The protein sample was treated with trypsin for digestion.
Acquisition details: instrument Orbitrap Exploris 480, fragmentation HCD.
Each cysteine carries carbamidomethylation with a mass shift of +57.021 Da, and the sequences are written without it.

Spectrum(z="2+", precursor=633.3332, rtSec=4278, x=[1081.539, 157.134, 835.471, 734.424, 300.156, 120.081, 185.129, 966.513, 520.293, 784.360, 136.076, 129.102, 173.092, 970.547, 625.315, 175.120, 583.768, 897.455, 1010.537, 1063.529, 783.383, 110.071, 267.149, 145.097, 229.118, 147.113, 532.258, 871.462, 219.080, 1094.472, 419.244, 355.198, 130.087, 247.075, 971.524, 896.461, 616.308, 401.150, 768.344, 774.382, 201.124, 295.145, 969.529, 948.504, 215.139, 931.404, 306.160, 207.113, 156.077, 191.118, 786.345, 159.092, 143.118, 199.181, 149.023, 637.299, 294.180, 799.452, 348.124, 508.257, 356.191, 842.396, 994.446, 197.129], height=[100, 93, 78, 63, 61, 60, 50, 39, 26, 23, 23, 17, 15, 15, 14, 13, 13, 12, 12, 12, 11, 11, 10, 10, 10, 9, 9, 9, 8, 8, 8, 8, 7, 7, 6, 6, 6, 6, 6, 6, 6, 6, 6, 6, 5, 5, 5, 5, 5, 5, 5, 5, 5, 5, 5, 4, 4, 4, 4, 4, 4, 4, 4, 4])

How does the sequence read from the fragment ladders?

At charge 2+, a precursor m/z of 633.3332 gives a neutral mass of 1264.652 Da.

For the y series, read from the C-terminus and start from water plus a proton (19.018):
y1 175.120: +156.102 = R
y2 306.160: +131.040 = M
y3 419.244: +113.084 = L/I
y4 520.293: +101.049 = T
y6 734.424: +214.131 = a mass that would fit L/I + T
y7 835.471: +101.047 = T
y8 966.513: +131.042 = M
y9 1081.539: +115.026 = D
Taking the last y ion from MH+ leaves 184.12 = a mass that would fit A + L/I

b series from the N-terminal end, starting value H+ (1.007):
b2 185.129: +184.122 = a mass that would fit A + L/I
b3 300.156: +115.027 = D

Putting the steps together: [184.122]DMT[214.131]TLMR. This is not a full sequence. Each L may be isoleucine.

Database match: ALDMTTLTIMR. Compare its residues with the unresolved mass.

184.122: AL, 184.121 by calculation
214.131: TL, 214.132 by calculation
The peptide's calculated mass is 1264.652 Da.

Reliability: 99%
Peaks accounted for: 157.134 -> a2, 175.120 -> y1, 185.129 -> b2, 197.129 -> int(TL-H2O), 201.124 -> int(LD-CO), 215.139 -> int(TL), 219.080 -> int(DM-CO), 229.118 -> int(LD), 247.075 -> int(DM), 300.156 -> b3, 306.160 -> y2, 348.124 -> int(DMT), 419.244 -> y3, 520.293 -> y4, 734.424 -> y6, 835.471 -> y7, 948.504 -> y8-H2O, 966.513 -> y8, 1063.529 -> y9-H2O, 1081.539 -> y9